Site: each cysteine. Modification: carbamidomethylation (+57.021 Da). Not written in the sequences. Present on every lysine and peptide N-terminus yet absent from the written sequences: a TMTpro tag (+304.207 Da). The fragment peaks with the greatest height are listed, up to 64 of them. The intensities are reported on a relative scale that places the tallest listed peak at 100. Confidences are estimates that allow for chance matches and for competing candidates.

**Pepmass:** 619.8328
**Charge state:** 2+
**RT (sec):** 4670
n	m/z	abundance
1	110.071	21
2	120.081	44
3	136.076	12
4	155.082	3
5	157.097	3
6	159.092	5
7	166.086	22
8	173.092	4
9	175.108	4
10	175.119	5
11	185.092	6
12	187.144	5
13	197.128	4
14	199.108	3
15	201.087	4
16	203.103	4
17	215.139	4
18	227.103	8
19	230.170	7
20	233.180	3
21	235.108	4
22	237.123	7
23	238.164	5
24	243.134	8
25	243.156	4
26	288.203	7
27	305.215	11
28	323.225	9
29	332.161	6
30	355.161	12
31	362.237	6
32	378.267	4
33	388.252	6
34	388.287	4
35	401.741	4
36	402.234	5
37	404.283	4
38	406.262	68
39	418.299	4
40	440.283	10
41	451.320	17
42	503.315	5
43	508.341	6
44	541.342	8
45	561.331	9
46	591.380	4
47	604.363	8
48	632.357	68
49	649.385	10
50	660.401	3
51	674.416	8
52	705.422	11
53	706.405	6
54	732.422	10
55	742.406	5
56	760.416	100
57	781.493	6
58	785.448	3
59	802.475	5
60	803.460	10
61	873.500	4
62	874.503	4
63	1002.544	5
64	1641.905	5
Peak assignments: imm F 120.081, y1 166.086, int. EA-CO 173.092, int. PE-CO 199.108, int. EA 201.087, int. LE-CO 215.139, int. PE 227.103, y2 237.123, int. LE 243.134, whole tag 305.215, int. PEQ 355.161, a1 378.267, b1 406.262, b2 503.315, a3 604.363, b3 632.357, a4 732.422, b4-H2O 742.406, b4 760.416, b5 873.500, b6 1002.544
Peptide call: TPEQLEAF
Match confidence: high, 99%
Calculated monoisotopic mass: 1237.6515 Da | Matched intensity: 59% | Bonds covered: 7 of 7 | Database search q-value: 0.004 | Source protein: Proton-coupled zinc antiporter SLC30A9, mitochondrial (Slc30a9, A0A8I5ZUD8) | Measured neutral mass: 1237.651 Da | Termini: one end was not made by the enzyme | Residues whose order the peaks leave open: none

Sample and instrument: Sampled organism(s): Rattus norvegicus. Sample conditions: material: hippocampus; time: young adult (8 weeks old at start); tmt mix: ethanol gavage and water gavage rats; fraction: 13. Digest: trypsin. Which instrument? Q Exactive HF.